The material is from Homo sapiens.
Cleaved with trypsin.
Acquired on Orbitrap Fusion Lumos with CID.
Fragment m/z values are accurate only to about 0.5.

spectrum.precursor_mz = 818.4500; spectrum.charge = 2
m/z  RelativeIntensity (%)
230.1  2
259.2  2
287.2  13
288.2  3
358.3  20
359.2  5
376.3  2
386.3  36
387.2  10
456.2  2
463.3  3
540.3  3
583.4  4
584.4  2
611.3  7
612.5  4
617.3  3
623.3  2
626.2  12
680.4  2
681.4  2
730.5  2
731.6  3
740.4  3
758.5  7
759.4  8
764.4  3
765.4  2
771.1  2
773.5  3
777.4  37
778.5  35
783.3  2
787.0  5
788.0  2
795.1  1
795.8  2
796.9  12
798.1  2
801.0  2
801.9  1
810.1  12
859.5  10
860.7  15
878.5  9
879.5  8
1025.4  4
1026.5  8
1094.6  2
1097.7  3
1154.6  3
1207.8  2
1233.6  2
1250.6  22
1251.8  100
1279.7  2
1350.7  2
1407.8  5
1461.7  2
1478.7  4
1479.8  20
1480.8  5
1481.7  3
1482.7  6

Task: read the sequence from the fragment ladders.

The precursor m/z of 818.4500 at charge 2+ translates to a neutral mass of 1634.885 Da.

y ions read from the C-terminal end; the starting point is water plus a proton (19.018):
y1 376.3: +357.3 = K(+229.16)
y2 463.3: +87.0 = S
y4 680.4: +217.1 = perhaps C(+57.02) + G (order unknown)
y5 777.4: +97.0 = P
y6 878.5: +101.1 = T
y7 1025.4: +146.9 = F
y? 1250.6: +225.2 = perhaps P + Q (order unknown)
Final y -> MH+: 385.3 = perhaps R, or G + V, after taking off the terminal +229.16 (order unknown)

b ladder, starting at 1.007 for a proton, read from the N-terminus:
b1 287.2: +286.2 = G with the terminal +229.16
b2 386.3: +99.1 = V
b4 540.3: +154.0 = perhaps G + P (order unknown)
b5 611.3: +71.0 = A
b6 758.5: +147.2 = F
b7 859.5: +101.0 = T

From these steps alone: [TMT6plex]-GV(154.0 Da)AFTP(217.1 Da)SK[TMT6plex].

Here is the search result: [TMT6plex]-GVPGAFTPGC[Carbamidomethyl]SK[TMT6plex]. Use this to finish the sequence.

- PG: calculated 154.074, observed 154.0
- GC[Carbamidomethyl]: calculated 217.052, observed 217.1
Calculated mass 1634.886 Da; observed 1634.885 Da.

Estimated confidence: secure
Identified fragments: y5 (777.4); b2 (386.3); y10 (1250.6); a2 or y1-H2O (358.3); b1 (287.2); y10++ (626.2); b7 (859.5); b2 iso1 (387.2); y6 (878.5); y5-H2O (759.4); b5 (611.3); b6 (758.5); y7 (1025.4); a5 (583.4); b6-H2O (740.4); b4 (540.3); y2 (463.3); y10-NH3 (1233.6); a1 (259.2); y4 (680.4); y1 (376.3)